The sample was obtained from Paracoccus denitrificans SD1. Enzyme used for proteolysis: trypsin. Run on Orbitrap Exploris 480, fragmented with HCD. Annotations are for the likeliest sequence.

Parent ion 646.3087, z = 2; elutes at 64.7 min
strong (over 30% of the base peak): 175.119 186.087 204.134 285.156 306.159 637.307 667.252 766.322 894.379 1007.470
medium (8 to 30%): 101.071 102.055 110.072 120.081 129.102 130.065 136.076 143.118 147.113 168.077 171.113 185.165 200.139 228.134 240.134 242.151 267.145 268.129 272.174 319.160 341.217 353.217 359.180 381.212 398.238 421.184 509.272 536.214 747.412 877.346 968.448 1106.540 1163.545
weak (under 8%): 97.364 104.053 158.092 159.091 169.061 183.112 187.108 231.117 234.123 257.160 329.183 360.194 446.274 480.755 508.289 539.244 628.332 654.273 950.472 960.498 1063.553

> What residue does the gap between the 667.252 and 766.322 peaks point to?
gap=99.070; residue=valine (V); residue mass=99.068

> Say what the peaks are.
y1 at 175.119, y2 at 306.159, y3 at 421.184, y4 at 536.214, y5 at 667.252, y6 at 766.322, y7 at 894.379, y8 at 1007.470, y9 at 1106.540, y10 at 1163.545, b2 at 186.087, b3 at 285.156, b4 at 398.238, y7-NH3 at 877.346, b2-H2O at 168.077, b2-NH3 at 169.061, b3-H2O at 267.145, b3-NH3 at 268.129, b4-NH3 at 381.212, b5-H2O at 508.289, b5-NH3 at 509.272, b9-H2O at 968.448, a1 at 101.071, a2 at 158.092, a3 at 257.160, prec-H2O^2 at 637.307, int(QV-CO) at 200.139, int(QV) at 228.134, int(VM) at 231.117, int(LQ) at 242.151, int(VLQ) at 341.217, Imm-M at 104.053

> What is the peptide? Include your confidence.
#1 QGVLQVMDDMR 99%

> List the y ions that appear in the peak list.
y1, y2, y3, y4, y5, y6, y7, y8, y9 and y10.

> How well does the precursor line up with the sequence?
The expected m/z is 646.3103, making the error -2.5 ppm.

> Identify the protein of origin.
Lipoyl synthase (lipA, A0A533I5V6), residues 236 to 246.